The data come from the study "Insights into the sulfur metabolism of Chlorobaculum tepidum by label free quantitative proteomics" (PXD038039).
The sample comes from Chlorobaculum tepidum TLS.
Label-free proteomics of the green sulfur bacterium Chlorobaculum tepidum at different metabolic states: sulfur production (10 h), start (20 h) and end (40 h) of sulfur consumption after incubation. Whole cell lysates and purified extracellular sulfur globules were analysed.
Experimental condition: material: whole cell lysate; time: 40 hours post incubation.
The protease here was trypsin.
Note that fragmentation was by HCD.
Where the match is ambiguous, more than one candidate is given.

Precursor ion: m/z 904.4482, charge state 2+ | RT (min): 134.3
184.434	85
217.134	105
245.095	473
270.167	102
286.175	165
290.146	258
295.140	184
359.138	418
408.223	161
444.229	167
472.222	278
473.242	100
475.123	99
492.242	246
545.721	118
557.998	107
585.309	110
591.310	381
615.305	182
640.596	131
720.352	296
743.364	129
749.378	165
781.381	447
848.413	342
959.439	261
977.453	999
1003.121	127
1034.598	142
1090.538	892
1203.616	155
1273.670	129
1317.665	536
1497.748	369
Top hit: VFPM(ox)NLIEQEVSTER (99%)
Mods: oxidation on M4; Calculated monoisotopic mass: 1806.8822 Da; Intensity explained: 72%; Bonds covered: 9 of 14; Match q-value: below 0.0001; Species: Chlorobaculum tepidum; Neutral mass: 1806.882 Da
Peaks accounted for: 245.095 int PM(ox) | 359.138 int PM(ox)N | 472.222 int PM(ox)NL | 492.242 y4 | 585.309 int PM(ox)NLI | 591.310 y5 | 720.352 y6 | 749.378 y13-CH4SO++ | 781.381 y13++ | 848.413 y7 | 959.439 y8-H2O | 977.453 y8 | 1090.538 y9 | 1203.616 y10 | 1317.665 y11 | 1497.748 y13-CH4SO